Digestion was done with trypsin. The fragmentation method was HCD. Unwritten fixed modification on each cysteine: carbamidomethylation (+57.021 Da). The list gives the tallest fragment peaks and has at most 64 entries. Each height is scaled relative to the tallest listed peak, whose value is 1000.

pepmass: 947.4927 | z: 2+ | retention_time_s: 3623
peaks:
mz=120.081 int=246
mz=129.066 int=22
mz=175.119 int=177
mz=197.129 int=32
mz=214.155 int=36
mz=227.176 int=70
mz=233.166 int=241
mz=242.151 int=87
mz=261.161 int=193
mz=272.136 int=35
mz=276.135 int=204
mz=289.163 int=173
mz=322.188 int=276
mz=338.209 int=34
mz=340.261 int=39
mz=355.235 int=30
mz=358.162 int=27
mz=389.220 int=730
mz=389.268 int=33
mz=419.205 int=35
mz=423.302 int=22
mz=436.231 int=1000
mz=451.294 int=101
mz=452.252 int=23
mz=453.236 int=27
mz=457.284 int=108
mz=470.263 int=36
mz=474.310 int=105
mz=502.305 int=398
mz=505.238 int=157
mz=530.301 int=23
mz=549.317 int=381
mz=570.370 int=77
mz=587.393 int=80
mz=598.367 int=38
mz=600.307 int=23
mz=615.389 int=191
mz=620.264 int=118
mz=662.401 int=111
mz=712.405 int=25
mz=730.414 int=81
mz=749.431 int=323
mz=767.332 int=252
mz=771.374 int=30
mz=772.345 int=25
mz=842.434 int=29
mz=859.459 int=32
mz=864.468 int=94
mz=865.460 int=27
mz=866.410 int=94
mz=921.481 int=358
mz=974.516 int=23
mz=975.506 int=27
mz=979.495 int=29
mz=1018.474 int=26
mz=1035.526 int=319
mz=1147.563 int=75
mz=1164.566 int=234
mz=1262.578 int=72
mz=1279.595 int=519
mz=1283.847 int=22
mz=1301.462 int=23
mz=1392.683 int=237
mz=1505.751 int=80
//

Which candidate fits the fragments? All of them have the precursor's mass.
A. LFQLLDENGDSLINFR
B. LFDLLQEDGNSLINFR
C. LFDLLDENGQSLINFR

A, that is, LFQLLDENGDSLINFR. Tally of matched b and y ions: 19 for A, 11 for B and 7 for C.

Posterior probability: 0.99
Ions assigned: y3 = 436.231 | b3 = 389.220 | y11 = 1279.595 | b4 = 502.305 | y4 = 549.317 | y8 = 921.481 | y6 = 749.431 | y9 = 1035.526 | y2 = 322.188 | immonium F = 120.081 | a2 = 233.166 | y12 = 1392.683 | y10 = 1164.566 | FQ internal = 276.135 | b2 = 261.161 | b5 = 615.389 | y1 = 175.119 | y5 = 662.401 | a4 = 474.310 | y7 = 864.468 | QL internal = 242.151 | b6 = 730.414 | a5 = 587.393 | y13 = 1505.751 | y11-17 = 1262.578 | LL internal = 227.176 | b5-17 = 598.367 | QL-28 internal = 214.155 | QLLD internal = 470.263 | y3-17 = 419.205 | b7 = 859.459 | QLL internal = 355.235 | b7-17 = 842.434 | LDE internal = 358.162 | b6-18 = 712.405